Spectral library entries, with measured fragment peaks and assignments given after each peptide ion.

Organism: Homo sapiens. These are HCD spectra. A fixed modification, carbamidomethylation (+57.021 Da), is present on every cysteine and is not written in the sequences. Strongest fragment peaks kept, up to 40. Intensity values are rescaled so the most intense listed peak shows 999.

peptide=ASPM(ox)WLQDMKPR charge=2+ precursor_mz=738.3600
117.057: 95
120.081: 128
129.102: 483
132.080: 107
136.076: 96
147.112: 107
153.102: 186
159.092: 470 (immonium W)
175.118: 203 (y1)
178.912: 111
181.098: 120
198.838: 96
201.124: 118
212.987: 112
235.990: 109
245.095: 284 (int(PM(ox)))
246.804: 100
272.172: 956 (y2)
319.271: 108
329.007: 109
355.723: 138
400.269: 166 (y3)
403.229: 129
412.130: 123
420.564: 135
449.183: 127
499.729: 132
531.306: 722 (y4)
627.324: 480
640.307: 180
646.332: 212 (y5)
704.350: 168
707.470: 161
713.323: 173
774.397: 999 (y6)
775.390: 276
887.474: 566 (y7)
1073.549: 728 (y8)
1179.353: 183
1314.502: 173
Estimated confidence: 0.99

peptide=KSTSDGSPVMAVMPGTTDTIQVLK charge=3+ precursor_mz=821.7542
104.053: 343 (immonium M)
129.103: 145 (y1-18)
147.113: 87 (y1)
155.082: 69 (int(PG))
175.119: 73
251.150: 116
380.678: 67 (b8(2+))
430.211: 74 (b9(2+))
472.203: 73 (int(PGTTD))
487.324: 94 (y4)
495.732: 227 (b10(2+))
522.244: 75 (b11-18(2+))
531.250: 335 (b11(2+))
577.825: 132 (y11-18(2+))
586.830: 508 (y11(2+))
652.351: 92 (y12(2+))
663.294: 88 (b7)
701.456: 89 (y6)
720.807: 74
774.432: 67
814.395: 104
816.415: 61
816.474: 61
859.416: 452 (b9)
913.463: 140
917.533: 79 (y8)
944.535: 70
945.531: 75
990.454: 168 (b10)
1005.487: 106
1018.577: 77 (y9)
1026.557: 60
1061.493: 548 (b11)
1075.600: 161 (y10)
1154.645: 65 (y11-18)
1157.689: 59
1160.567: 245 (b12)
1172.653: 999 (y11)
1291.604: 148 (b13)
1303.695: 115 (y12)
Estimated confidence: 0.99